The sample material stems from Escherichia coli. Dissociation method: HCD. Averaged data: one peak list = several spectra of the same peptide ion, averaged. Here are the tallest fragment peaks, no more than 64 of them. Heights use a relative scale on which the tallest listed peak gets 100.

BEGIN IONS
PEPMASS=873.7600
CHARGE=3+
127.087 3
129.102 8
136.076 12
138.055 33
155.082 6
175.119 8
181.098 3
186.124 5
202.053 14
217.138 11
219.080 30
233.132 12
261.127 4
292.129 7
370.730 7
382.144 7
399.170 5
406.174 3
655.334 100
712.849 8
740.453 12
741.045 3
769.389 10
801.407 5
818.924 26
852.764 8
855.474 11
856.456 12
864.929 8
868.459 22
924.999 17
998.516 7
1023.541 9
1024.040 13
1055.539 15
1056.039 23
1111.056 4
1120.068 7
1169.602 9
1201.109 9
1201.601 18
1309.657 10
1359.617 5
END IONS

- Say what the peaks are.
  - y11^2, 655.33
- b2, 219.08
- y14^2, 818.92
- y18^2 iso1, 1056.04
- y15^2, 868.46
- y20^2 iso1, 1201.60
- y16^2, 925.00
- y18^2, 1055.54
- y18-CH4SO^2 iso1, 1024.04
- Imm-Y, 136.08
- y6, 740.45
- int M[+15.9949]L-CO, 233.13
- y7, 855.47
- y13^2, 769.39
- y11, 1309.66
- y18-CH4SO^2, 1023.54
- y20^2, 1201.11
- y12^2, 712.85
- y1, 175.12
- b3, 382.14
- y6^2, 370.73
- y17^2, 998.52
- int YQ, 292.13
- b2-CH4SO, 155.08
- int M[+15.9949]L, 261.13
- y19-NH3^2, 1111.06
- int YQN, 406.17

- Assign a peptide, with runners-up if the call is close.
  AM[+15.9949]YQNM[+15.9949]LVVIDPNQDDQPALRR (99%)

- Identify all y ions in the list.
  y1, y6, y7, y11, y12, y13, y14, y15, y16, y17, y18 and y20.